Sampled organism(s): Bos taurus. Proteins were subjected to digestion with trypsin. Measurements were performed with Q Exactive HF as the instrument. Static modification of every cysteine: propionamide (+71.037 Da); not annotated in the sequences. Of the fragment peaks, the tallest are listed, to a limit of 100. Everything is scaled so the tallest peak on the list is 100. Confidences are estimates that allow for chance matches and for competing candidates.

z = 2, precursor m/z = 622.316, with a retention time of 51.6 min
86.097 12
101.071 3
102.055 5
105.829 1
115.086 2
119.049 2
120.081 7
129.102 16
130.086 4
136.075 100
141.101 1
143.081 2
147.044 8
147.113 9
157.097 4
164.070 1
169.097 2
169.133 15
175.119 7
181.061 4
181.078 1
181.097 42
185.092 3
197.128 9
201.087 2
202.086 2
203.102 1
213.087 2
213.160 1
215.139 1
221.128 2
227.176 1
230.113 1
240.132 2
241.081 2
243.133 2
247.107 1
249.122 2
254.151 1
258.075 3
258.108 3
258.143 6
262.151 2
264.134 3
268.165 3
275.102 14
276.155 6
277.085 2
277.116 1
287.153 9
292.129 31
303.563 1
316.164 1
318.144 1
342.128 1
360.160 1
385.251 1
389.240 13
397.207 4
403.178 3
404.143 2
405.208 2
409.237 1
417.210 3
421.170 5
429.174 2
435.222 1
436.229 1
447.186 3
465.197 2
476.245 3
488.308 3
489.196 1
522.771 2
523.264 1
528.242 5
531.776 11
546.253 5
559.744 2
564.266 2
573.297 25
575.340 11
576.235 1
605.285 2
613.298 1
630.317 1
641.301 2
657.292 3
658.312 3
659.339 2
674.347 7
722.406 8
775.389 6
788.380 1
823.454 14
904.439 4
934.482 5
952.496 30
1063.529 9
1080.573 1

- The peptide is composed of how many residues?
  Residue count: 10.

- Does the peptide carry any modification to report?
  No, nothing to report.

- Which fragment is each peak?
  147.113 y_1, 276.155 y_2, 389.240 y_3, 488.308 y_4, 575.340 y_5, 722.406 y_6, 823.454 y_7, 952.496 y_8, 292.129 b_2, 421.170 b_3, 129.102 y_1-H2O, 130.086 y_1-NH3, 258.143 y_2-H2O, 934.482 y_8-H2O, 1063.529 y_9-NH3, 531.776 y_9-H2O^2, 275.102 b_2-NH3, 404.143 b_3-NH3, 264.134 a_2, 213.160 int. VI, 215.139 int. IE-CO, 221.128 int. TF-CO, 230.113 int. QE-CO, 243.133 int. IE, 249.122 int. TF, 258.108 int. QE, 435.222 int. TFSV, 465.197 int. ETFS, 86.097 imm(L/I), 101.071 imm(Q), 102.055 imm(E), 120.081 imm(F), 136.075 imm(Y)

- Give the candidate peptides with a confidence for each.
  * YQETFSVIEK, 99%

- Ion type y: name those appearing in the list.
  y1, y2, y3, y4, y5, y6, y7 and y8.

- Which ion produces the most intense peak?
  For m/z 136.075, the assignment is imm(Y): the immonium ion of tyrosine.

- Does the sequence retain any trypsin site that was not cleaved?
  No missed sites.

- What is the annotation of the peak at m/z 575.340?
  m/z 575.340 is labelled y_5, which refers to the last 5 residues (SVIEK), charge 1+.